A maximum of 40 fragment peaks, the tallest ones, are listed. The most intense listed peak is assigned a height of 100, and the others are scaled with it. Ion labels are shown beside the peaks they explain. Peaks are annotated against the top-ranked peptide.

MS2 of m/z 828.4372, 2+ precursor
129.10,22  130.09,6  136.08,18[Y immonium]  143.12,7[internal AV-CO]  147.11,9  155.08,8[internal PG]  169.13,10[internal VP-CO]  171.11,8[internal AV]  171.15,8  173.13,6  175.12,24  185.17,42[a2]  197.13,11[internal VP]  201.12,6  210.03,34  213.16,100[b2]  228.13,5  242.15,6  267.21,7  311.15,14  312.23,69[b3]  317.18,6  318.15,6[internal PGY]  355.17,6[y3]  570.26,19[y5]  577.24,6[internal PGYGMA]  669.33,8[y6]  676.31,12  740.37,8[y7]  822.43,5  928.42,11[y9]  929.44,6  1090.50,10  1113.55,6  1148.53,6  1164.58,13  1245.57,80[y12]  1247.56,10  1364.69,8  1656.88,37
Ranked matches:
- VIVVPGYGMAVSQAQH, probability 99%
Chemical formula: C74H118N20O21S
Protein's organism: Candidatus Methylomirabilis
Residues whose order the peaks leave open: V1-I2, P5-Y7, G8-M9, S12-Q13, A14-H16

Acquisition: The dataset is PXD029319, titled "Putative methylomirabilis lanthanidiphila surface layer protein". Sample source (organism): Candidatus Methylomirabilis lanthanidiphila. Sample details: material: enriched S-layer patches from bioreactor enrichment culture; medium: nitrite mineral medium with methane; extract: S-layer enrichment (SDS boiling, ultracentrifugation). The peptides come from proteins digested with trypsin. Instrument of acquisition: Q Exactive.